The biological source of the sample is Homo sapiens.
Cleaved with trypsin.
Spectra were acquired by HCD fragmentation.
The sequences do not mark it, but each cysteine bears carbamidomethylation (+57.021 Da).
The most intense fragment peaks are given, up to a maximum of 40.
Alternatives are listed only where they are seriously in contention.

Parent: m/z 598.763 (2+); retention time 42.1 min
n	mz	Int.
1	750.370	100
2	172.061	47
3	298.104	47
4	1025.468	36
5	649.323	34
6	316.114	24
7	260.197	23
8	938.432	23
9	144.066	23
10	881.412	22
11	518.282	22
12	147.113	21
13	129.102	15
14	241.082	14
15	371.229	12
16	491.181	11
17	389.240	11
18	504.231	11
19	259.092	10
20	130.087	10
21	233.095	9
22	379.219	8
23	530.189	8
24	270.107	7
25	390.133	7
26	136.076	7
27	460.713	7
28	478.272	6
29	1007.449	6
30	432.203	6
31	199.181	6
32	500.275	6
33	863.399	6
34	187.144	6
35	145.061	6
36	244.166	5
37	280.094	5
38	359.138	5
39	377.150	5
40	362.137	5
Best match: [Acetyl]-ESGMTMEELK
Match confidence: very strong
Modifications: acetylation on the N-terminus
Elemental formula: C48H81N11O20S2
Theoretical neutral mass: 1195.5101 Da
From protein: C4b-binding protein beta chain (C4BPB, P20851)
Residues: 228-237
Peak assignments: [(750.370, "y6"), (172.061, "b1"), (298.104, "b3-H2O"), (1025.468, "y9"), (649.323, "y5"), (316.114, "b3"), (260.197, "y2"), (938.432, "y8"), (144.066, "a1"), (881.412, "y7"), (518.282, "y4"), (147.113, "y1"), (129.102, "y1-H2O"), (241.082, "b2-H2O"), (371.229, "y3-H2O"), (491.181, "int(TMEE)"), (389.240, "y3"), (504.231, "y9-H2O++"), (259.092, "b2"), (130.087, "y1-NH3"), (233.095, "int(MT)"), (530.189, "b5-H2O"), (390.133, "int(MEE)"), (460.713, "y8-H2O++"), (1007.449, "y9-H2O"), (432.203, "y7-H2O++"), (500.275, "y4-H2O"), (863.399, "y7-H2O"), (145.061, "int(SG)"), (377.150, "int(SGMT)"), (362.137, "int(TME)")]